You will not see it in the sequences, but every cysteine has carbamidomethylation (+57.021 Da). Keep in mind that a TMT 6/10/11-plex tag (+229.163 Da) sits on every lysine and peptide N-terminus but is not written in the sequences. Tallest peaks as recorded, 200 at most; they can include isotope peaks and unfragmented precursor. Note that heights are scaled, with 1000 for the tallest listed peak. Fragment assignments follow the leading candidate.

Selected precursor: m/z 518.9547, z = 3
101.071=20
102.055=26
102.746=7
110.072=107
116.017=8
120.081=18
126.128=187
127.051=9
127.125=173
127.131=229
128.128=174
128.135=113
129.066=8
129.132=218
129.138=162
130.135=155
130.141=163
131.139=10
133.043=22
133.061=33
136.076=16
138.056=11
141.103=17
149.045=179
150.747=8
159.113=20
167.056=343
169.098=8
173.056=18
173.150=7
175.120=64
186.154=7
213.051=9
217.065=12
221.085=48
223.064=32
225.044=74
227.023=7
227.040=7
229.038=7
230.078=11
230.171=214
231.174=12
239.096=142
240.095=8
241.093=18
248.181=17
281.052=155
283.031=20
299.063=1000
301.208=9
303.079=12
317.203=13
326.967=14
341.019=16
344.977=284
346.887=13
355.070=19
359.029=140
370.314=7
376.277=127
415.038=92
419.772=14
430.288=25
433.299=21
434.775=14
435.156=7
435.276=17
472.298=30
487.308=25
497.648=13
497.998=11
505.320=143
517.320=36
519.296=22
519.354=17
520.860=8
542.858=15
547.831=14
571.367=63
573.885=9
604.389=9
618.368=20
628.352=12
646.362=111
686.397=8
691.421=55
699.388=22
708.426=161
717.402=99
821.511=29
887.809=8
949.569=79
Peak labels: y1 (376.277) | y2 (505.320) | y3 (604.389) | y4 (691.421) | b1 (317.203) | b2 (430.288) | b3 (517.320) | b4 (646.362) | b5 (717.402) | y2-H2O (487.308) | b4-H2O (628.352) | b5-H2O (699.388) | a4 (618.368) | immonium E (102.055) | tag ion (230.171) | reporter ion (126.128) | reporter ion (127.125) | reporter ion (127.131) | reporter ion (128.128) | reporter ion (128.135) | reporter ion (129.132) | reporter ion (129.138) | reporter ion (130.135) | reporter ion (130.141) | reporter ion (131.139) | tag ion 13C (231.174)
Candidates:
* SLSEAM(ox)SVEK, very high
Elemental formula: C60[13C]8H117N13[15N]2O23S | Calculated mass: 1553.8377 Da | Error: +3.0 ppm | Protein match: Parafibromin (CDC73, Q6P1J9) | Observed mass: 1553.842 Da | Residues whose order the peaks leave open: none

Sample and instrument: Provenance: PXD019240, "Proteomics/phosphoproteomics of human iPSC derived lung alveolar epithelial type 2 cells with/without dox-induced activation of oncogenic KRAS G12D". The sample was prepared from Homo sapiens. Conditions of this sample: strain: iPSC line with NKX2-1 GFP and SFTPC tdTomato reporters; material: iPSC-derived alveolar epithelial type 2 cells; genotype: doxycycline-inducible KRAS G12D in AAVS1; extract: whole proteome; tmt mix: doxycycline vs vehicle. Digest: trypsin. The instrument used was Q Exactive HF-X. These are deconvoluted peaks, so an ion of higher charge, the precursor included, can appear at its 1+ m/z.